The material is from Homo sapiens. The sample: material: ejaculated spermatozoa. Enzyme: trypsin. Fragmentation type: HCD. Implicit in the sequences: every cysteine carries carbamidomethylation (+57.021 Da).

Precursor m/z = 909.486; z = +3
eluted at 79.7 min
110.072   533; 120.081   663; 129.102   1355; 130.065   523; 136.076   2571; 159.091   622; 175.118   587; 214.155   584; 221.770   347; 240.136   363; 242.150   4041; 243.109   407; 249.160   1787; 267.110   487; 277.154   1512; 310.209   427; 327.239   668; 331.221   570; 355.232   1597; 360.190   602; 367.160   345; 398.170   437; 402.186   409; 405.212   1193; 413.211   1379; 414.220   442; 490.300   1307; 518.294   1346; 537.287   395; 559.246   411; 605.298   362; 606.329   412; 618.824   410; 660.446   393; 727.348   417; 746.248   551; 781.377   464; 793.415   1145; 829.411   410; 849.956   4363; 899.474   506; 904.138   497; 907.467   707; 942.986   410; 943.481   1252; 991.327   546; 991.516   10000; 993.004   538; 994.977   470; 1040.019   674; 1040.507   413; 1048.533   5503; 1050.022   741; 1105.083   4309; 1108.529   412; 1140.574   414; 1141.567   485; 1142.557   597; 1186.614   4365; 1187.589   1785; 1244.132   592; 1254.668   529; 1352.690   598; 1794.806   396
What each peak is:
136.076 → Y immonium
159.091 → W immonium
175.118 → y1
214.155 → a3
242.150 → b3
249.160 → LY-28 internal
277.154 → LY internal
327.239 → a4
331.221 → y2
355.232 → b4
490.300 → a5
518.294 → b5
606.329 → y10-17^2
793.415 → y13^2
849.956 → y14^2
907.467 → y15^2
942.986 → y16^2
991.516 → y17^2
1040.019 → y18-17^2
1048.533 → y18^2
1105.083 → y19^2
1186.614 → y20^2
Hits: {"AGILYINPADLGWNPVVSSWIERR": "90%"}
Molecular formula: C126H192N34O34 | Explained intensity: 67% | Bonds covered: 11 of 23 | Organism: Homo sapiens | Order not fixed by the main ion series: A1-I3, G12-E22